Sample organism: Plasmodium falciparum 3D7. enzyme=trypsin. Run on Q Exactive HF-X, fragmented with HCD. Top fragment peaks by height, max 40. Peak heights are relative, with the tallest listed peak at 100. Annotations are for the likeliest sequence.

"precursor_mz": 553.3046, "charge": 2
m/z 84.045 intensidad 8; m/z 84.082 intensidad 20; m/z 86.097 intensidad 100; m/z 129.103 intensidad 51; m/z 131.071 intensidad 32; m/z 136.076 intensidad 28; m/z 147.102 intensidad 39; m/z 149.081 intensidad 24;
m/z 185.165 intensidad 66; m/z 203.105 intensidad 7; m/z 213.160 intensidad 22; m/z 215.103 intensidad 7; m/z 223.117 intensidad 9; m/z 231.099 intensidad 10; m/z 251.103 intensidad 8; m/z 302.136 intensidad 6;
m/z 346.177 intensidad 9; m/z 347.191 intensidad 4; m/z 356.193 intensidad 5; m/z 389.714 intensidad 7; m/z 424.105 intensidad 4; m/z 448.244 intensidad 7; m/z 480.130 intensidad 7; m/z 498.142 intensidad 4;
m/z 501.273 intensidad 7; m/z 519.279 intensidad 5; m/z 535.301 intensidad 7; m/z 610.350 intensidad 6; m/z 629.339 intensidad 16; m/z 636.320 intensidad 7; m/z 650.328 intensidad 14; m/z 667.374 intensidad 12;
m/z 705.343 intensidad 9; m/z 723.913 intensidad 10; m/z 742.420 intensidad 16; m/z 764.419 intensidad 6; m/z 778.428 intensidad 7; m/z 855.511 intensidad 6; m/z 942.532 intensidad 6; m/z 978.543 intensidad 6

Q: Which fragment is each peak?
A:
535.301	y4
650.328	y5
778.428	y6
389.714	y6^2+
215.103	b2
84.082	imm(K-17)
86.097	imm(L/I)

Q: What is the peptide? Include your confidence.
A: VDIKDVNFR 0.98